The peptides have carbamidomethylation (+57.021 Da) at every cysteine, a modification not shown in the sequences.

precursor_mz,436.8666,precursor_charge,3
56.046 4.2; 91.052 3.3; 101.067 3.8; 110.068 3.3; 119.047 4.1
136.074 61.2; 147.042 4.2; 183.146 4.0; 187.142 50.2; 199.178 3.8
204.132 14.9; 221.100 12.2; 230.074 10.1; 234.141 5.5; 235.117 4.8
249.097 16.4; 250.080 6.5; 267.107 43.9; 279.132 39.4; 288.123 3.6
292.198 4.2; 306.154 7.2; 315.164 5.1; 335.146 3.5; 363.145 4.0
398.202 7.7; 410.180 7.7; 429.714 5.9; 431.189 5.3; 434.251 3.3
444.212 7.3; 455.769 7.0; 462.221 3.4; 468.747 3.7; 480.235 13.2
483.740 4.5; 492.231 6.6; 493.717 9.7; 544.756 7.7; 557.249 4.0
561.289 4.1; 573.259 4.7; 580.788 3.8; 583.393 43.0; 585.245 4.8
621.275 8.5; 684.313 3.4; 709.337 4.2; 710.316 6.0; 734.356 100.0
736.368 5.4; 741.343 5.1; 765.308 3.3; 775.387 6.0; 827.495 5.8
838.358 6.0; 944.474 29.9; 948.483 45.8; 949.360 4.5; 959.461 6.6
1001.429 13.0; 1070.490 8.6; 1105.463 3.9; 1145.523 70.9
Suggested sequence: YGEGGHFVEEGK
Probability: 99%
Modified residues: none | Formula: C58H81N15O20 | Precursor mass error: -0.2 ppm | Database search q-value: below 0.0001 | Precursor neutral mass: 1307.578 Da | Order not fixed by the main ion series: G4-F7, G11-K12
Peak identities: Y immonium (136.074), y2 (204.132), y3-H2O (315.164), precursor-NH3+++ (431.189), y4-H2O (444.212), y4 (462.221), y9++ (480.235), y10++ (544.756), y5 (561.289), y9 (959.461), y10-H2O (1070.490), b10 (1105.463), y11 (1145.523)

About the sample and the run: Derived from Cuniculiplasma divulgatum. The study asks how the acidophilic archaeon Cuniculiplasma divulgatum responds to a short cold shock. Triplicate exponential cultures grown at 37 °C were split; one half was placed at 0 °C for 3 h while the other half stayed at 37 °C, and intracellular proteomes were compared by label-free quantification. Conditions of this sample: strain: S5 (JCM 30642T); material: cells; medium: modified DSMZ medium 88. Protein cleavage by trypsin.